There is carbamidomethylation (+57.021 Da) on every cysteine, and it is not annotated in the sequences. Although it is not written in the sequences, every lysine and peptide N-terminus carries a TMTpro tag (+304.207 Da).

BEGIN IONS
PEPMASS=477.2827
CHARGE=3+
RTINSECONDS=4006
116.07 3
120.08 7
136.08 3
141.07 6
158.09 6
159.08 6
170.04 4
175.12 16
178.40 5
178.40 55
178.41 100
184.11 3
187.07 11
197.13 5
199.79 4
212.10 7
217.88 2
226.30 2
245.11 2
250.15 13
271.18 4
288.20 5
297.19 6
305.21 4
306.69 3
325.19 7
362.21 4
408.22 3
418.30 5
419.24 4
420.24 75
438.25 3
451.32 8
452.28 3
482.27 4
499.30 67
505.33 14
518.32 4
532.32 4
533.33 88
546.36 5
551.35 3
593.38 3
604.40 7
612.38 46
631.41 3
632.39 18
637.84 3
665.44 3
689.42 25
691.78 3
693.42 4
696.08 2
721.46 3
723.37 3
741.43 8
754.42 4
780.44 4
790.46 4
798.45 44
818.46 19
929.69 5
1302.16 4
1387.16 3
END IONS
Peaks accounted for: 141.07 internal-GT(-18.01), 158.09 y1-NH3, 159.08 internal-GE-CO, 175.12 y1, 187.07 internal-GE, 212.10 internal-GT(-18.01)A, 250.15 y5²⁺, 271.18 y2-NH3, 288.20 y2, 305.21 tag ion, 306.69 y6²⁺, 325.19 internal-LGT(-18.01)A, 362.21 y7-H2O²⁺, 420.24 b1, 482.27 y5-NH3, 499.30 y5, 505.33 a2, 533.33 b2, 604.40 a3, 612.38 y6, 632.39 b3, 689.42 b4, 741.43 y7, 780.44 y8-H2O, 790.46 a5, 798.45 y8, 818.46 b5
What it could be:
- DLVGELGT(-18.01)ALR [high, 85%]
Formula: C57[13C]7H109N15[15N]2O19
Calculated monoisotopic mass: 1428.8261 Da
Intensity explained: 64%
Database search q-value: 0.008
Source protein: Tissue alpha-L-fucosidase (FUCA1, P04066)
Measured neutral mass: 1428.826 Da
Stretches of unproven order: G7-A9

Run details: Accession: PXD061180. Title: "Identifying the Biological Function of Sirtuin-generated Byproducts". This one is from Homo sapiens. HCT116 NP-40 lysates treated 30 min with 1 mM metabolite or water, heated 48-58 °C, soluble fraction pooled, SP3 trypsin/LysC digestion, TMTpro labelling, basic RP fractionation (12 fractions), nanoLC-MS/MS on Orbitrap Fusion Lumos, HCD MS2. The proteins were cleaved with trypsin. For these measurements the instrument was Orbitrap Fusion Lumos and fragmentation was done by HCD.